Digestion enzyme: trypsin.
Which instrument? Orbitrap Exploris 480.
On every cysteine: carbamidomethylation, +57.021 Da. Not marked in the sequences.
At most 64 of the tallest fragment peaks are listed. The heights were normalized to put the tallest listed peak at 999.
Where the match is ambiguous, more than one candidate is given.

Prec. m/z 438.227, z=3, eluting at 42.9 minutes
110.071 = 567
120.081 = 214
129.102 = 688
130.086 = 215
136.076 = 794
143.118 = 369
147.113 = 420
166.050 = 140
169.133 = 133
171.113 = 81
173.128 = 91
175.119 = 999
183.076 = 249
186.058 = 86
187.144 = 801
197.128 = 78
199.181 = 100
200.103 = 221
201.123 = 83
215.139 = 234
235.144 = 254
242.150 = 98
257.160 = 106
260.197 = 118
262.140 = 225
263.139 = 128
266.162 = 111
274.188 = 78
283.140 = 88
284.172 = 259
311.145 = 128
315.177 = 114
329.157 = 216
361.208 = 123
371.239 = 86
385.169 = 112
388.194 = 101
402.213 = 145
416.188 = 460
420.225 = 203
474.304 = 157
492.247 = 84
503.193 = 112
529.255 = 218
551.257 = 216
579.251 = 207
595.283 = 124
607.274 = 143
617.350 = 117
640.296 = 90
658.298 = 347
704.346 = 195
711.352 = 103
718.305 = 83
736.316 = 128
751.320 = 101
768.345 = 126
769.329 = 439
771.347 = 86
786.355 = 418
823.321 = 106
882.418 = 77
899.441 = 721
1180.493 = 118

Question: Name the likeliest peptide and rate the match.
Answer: AQTIIQENMHK
Conf.: high, 99%
Also possible: none found

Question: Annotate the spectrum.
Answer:
m/z 110.07: imm. H
m/z 129.10: y1-H2O
m/z 130.09: y1-NH3
m/z 147.11: y1
m/z 183.08: b2-NH3
m/z 200.10: b2
m/z 266.16: y2-H2O
m/z 283.14: b3-H2O
m/z 284.17: y2
m/z 385.17: y6-NH3(2+)
m/z 503.19: internal QENM
m/z 529.26: y4
m/z 658.30: y5
m/z 768.35: y6-H2O
m/z 769.33: y6-NH3
m/z 786.36: y6
m/z 882.42: y7-NH3
m/z 899.44: y7
Probably mixed in: RGDSYEDMVDK/3 at m/z 438.86, with y2 262.14, b3 329.16, y3 361.21, b4 416.19, y4 492.25, b5 579.25, y5 607.27, y6 736.32, b7 823.32